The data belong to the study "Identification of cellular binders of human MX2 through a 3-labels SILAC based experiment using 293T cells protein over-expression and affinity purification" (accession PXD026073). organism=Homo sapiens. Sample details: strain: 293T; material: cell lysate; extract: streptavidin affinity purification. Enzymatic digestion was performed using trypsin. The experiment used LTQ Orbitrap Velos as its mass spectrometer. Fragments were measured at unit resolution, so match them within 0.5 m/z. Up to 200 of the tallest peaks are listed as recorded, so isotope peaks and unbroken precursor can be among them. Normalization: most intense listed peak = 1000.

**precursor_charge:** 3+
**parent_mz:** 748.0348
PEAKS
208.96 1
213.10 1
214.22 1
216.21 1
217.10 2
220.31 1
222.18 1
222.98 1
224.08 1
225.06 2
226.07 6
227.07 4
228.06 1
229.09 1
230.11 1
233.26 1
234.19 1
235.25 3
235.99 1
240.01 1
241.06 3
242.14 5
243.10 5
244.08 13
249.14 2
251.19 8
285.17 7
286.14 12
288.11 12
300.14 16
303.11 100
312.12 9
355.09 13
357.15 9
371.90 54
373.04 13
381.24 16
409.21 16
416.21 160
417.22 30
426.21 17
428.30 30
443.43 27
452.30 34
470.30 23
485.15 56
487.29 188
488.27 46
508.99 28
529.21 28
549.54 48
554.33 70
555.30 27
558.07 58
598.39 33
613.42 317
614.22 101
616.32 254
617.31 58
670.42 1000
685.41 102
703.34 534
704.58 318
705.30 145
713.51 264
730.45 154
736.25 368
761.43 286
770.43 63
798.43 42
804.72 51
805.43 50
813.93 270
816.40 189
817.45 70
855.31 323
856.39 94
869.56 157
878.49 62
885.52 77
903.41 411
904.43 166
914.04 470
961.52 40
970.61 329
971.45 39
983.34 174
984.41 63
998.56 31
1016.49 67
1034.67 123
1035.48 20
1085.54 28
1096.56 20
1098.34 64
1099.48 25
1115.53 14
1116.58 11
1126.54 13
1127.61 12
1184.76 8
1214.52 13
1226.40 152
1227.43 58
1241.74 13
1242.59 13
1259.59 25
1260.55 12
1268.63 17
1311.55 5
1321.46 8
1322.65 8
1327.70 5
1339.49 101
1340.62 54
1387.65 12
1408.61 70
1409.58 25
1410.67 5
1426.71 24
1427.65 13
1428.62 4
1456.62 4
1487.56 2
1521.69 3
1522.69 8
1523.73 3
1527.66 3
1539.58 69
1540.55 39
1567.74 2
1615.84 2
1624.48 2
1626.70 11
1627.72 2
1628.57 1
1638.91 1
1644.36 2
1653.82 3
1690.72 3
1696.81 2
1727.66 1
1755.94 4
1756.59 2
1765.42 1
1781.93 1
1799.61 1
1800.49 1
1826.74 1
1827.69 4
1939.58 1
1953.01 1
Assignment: C[+39.9949]RGQQEIQDQLSLSEALQR (favoured, 70%)
Peak identities:
303.11: y(2)
416.21: y(3)
417.22: y(3) isotope
428.30: b(7)++
452.30: y(8)++
470.30: y(4)-NH3
485.15: b(4)
487.29: y(4)
488.27: y(4) isotope
508.99: y(9)++
549.54: b(9)++
598.39: y(5)-H2O
616.32: y(5)
617.31: y(5) isotope
670.42: b(11)++
685.41: y(12)-H2O++ or y(6)-H2O
703.34: y(6)
705.30: b(12)-NH3++ or b(12)-H2O++
713.51: b(12)++
761.43: b(13)-H2O++
770.43: b(13)++
798.43: y(7)-H2O
813.93: b(14)++
816.40: y(7)
817.45: y(7) isotope
855.31: b(7)
856.39: b(7) isotope
869.56: b(15)-H2O++
878.49: b(15)++
885.52: y(8)-H2O
903.41: y(8)
904.43: y(8) isotope
914.04: b(16)++
961.52: b(17)-H2O++
970.61: b(17)++
983.34: b(8)
984.41: b(8) isotope
998.56: y(9)-H2O
1016.49: y(9)
1034.67: b(18)++
1098.34: b(9)
1099.48: b(9) isotope
1226.40: b(10)
1227.43: b(10) isotope
1259.59: y(11)
1260.55: y(11) isotope
1339.49: b(11)
1340.62: b(11) isotope
1408.61: b(12)-H2O
1426.71: b(12)
1427.65: b(12) isotope
1539.58: b(13)
1540.55: b(13) isotope